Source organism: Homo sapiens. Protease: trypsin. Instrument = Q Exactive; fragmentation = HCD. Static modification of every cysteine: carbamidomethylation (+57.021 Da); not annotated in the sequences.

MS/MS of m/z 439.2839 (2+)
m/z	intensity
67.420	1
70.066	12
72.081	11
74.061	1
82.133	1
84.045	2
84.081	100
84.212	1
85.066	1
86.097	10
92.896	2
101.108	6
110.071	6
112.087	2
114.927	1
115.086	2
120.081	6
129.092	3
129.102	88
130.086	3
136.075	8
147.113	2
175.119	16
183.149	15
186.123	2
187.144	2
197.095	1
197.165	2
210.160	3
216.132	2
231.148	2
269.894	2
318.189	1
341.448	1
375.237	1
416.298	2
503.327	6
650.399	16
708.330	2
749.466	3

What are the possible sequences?
1) KVFSKLR, 0.98

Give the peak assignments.
- imm V, 72.081
- imm K-NH3, 84.081
- imm L/I, 86.097
- a1, 101.108
- imm R-NH3, 112.087
- imm F, 120.081
- y1, 175.119
- b2-H2O, 210.160
- b3, 375.237
- y3, 416.298
- y4, 503.327
- y5, 650.399
- y6, 749.466

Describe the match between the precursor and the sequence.
Theory gives m/z 439.2845; the error is then -1.5 ppm.

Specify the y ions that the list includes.
y1, y3, y4, y5 and y6.

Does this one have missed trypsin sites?
No cut occurred after K1 and K5, so the count is 2.